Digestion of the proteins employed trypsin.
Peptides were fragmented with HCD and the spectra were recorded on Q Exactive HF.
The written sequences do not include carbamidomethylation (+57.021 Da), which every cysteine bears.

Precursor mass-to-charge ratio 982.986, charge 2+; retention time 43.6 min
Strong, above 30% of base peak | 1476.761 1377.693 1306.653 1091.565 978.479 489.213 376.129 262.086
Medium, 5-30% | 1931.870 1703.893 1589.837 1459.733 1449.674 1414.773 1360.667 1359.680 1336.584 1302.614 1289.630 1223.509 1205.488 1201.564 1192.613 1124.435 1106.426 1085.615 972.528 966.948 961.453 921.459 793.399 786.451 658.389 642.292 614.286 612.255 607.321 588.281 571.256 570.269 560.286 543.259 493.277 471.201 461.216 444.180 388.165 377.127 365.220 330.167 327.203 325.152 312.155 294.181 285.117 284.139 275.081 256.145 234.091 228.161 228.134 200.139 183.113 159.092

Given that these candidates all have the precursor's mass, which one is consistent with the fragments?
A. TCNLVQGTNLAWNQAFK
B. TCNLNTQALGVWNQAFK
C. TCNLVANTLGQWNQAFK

Answer: C
Series b and y, matched ions: 15 for A, 11 for B and 18 for C.

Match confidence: almost certain
Fragment annotation: 159.092: imm(W); 200.139: internal-NL-CO; 228.134: internal-NL; 234.091: a2; 262.086: b2; 275.081: internal-CN; 294.181: y2; 327.203: internal-NLV; 365.220: y3; 376.129: b3; 388.165: internal-CNL; 461.216: a4; 471.201: b4-H2O; 489.213: b4; 493.277: y4; 560.286: a5; 570.269: b5-H2O; 571.256: b5-NH3; 588.281: b5; 607.321: y5; 642.292: b6-NH3; 793.399: y6; 921.459: y7; 961.453: y8-NH3; 978.479: y8; 1091.565: y9; 1192.613: y10; 1289.630: y11-NH3; 1306.653: y11; 1359.680: y12-H2O; 1360.667: y12-NH3; 1377.693: y12; 1459.733: y13-NH3; 1476.761: y13; 1589.837: y14; 1703.893: y15